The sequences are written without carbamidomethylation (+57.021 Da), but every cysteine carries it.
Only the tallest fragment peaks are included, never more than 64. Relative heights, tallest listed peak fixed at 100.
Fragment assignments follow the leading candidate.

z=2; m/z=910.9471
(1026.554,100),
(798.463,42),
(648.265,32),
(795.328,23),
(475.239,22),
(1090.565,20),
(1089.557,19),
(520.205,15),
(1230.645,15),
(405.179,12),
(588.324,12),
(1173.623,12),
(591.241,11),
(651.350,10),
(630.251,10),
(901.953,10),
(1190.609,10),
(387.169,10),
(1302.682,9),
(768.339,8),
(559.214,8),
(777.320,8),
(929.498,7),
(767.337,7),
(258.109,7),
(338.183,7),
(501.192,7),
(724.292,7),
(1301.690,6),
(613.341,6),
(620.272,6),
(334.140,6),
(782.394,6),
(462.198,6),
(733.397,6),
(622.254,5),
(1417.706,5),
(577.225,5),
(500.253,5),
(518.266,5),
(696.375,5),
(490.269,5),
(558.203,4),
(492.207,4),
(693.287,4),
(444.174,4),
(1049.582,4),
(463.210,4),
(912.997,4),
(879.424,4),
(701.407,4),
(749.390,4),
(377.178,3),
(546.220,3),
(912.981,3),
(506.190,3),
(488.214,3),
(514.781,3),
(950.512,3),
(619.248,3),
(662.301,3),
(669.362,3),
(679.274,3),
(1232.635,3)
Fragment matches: 648.265 = y5 | 1230.645 = y10 | 782.394 = y13++ +FAD | 258.109 = b2 +QE | 405.179 = b3 +F | 591.241 = b5 +AD | 1173.623 = b10 | 630.251 = y5-H2O | 387.169 = b3-H2O | 377.178 = a3 | 334.140 = int. FAD
Peptide call: QEFADRLVLTDDENR - 85%
Modified residues: none; Elemental formula: C76H121N23O29; Calculated monoisotopic mass: 1819.8701 Da; Precursor neutral mass: 1819.880 Da; Residues the ladder does not order: Q1-E2, A4-D5, R6-T10, D11-R15

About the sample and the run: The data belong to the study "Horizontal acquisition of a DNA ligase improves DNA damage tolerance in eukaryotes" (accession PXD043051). The material is from Adineta vaga. The sample: material: whole animal soluble protein extract. The protease used was trypsin. Instrument: timsTOF Pro.